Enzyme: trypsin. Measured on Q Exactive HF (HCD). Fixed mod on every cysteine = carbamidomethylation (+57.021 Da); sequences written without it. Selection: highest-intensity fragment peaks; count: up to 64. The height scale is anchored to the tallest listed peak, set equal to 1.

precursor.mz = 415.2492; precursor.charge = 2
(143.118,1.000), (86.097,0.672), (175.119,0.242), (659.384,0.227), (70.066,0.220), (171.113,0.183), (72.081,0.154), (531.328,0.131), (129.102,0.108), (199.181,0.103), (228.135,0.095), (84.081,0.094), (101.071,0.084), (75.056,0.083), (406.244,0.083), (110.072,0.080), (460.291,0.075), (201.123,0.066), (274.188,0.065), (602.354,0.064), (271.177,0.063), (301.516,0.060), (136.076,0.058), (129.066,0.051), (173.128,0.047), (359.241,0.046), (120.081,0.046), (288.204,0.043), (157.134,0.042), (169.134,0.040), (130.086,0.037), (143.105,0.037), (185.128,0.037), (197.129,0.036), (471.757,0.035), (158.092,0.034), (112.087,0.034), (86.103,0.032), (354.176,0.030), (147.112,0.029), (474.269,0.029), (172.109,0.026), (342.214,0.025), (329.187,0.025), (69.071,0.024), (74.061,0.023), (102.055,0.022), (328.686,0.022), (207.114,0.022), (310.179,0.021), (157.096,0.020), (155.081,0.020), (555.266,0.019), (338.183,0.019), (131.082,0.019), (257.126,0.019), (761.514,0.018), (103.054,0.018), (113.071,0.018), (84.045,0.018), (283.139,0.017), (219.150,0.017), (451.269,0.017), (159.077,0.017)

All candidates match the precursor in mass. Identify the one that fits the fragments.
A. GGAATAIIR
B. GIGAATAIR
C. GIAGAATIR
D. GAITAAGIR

GIGAATAIR (B). b and y ions matched: 3 for A, 8 for B, 6 for C and 3 for D.

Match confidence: near certain, 98%
Identified fragments: 143.118 [a2] | 86.097 [Imm-L/I] | 175.119 [y1] | 659.384 [y7] | 171.113 [b2] | 531.328 [y5] | 228.135 [b3] | 101.071 [int(GA-CO)] | 406.244 [parent-H2O^2] | 460.291 [y4] | 271.177 [y2-NH3] | 129.066 [int(GA)] | 359.241 [y3] | 288.204 [y2] | 157.134 [int(AI-CO)] | 185.128 [int(AI)] | 158.092 [y1-NH3] | 112.087 [Imm-R-NH3] | 342.214 [y3-NH3] | 74.061 [Imm-T]